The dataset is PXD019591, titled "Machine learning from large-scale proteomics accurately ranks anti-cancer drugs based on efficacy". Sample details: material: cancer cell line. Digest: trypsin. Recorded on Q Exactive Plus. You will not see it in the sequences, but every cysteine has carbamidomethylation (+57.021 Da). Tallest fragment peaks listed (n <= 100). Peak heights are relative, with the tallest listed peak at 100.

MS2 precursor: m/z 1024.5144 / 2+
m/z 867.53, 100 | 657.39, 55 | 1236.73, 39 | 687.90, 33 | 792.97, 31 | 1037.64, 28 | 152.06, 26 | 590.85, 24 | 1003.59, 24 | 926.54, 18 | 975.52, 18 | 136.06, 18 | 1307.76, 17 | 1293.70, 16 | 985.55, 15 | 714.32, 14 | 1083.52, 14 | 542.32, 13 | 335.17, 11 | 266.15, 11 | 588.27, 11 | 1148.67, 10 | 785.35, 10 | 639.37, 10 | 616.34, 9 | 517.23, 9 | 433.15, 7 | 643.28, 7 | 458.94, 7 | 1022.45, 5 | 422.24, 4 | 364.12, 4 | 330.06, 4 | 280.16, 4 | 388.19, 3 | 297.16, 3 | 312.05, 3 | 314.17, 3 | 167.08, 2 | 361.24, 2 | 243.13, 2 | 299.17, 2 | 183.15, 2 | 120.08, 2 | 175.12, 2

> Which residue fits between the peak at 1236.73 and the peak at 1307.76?
A gap of 71.03 fits alanine (A), residue mass 71.04.

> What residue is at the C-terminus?
Lysine, written K.

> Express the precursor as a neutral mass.
2047.014 Da, calculated as (m/z − 1.00728) × 2.

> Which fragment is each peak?
361.24 is y3 +LTK | 657.39 is y6 +PAQ | 867.53 is y8 +PL | 1037.64 is y10 +GI | 1236.73 is y12 +AQ | 1307.76 is y13 +A | 364.12 is b3 +S[Phospho]PV | 542.32 is y5-H2O | 1148.67 is y11-NH3 | 167.08 is b2-H3PO4 | 266.15 is b3-H3PO4 | 433.15 is b4-H3PO4 | 643.28 is b6-H3PO4 | 714.32 is b7-H3PO4 | 785.35 is b8-H3PO4 | 1083.52 is b11-H3PO4 | 975.52 is precursor-H3PO4^2 | 297.16 is int. PAQ | 299.17 is int. QGI

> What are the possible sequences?
#1 S[Phospho]PVS[Phospho]PLAAQGIPLPAQLTK (confidence 99%)

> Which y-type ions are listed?
y3, y6, y8, y10, y12 and y13.